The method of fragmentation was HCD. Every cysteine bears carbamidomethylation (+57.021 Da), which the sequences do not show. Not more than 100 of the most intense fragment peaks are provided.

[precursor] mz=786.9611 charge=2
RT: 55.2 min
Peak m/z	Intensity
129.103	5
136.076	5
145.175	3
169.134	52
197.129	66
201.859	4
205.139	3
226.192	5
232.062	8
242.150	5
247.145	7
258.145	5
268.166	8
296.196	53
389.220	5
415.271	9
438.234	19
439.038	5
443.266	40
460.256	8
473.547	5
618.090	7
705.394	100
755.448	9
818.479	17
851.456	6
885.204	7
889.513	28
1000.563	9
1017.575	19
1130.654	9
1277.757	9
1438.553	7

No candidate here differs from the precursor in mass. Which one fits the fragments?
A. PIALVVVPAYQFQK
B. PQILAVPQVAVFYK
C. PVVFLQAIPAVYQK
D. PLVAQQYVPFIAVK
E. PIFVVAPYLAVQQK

Choice C, PVVFLQAIPAVYQK.

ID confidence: 0.99
Fragment matches: 438.234 (y3), 705.394 (y6), 818.479 (y7), 889.513 (y8), 1017.575 (y9), 1130.654 (y10), 197.129 (b2), 296.196 (b3), 443.266 (b4), 755.448 (b7), 129.103 (y1-H2O), 258.145 (y2-NH3), 169.134 (a2), 415.271 (a4), 242.150 (internal LQ), 247.145 (internal VF), 268.166 (internal PAV), 389.220 (internal FLQ), 460.256 (internal FLQA), 136.076 (immonium Y)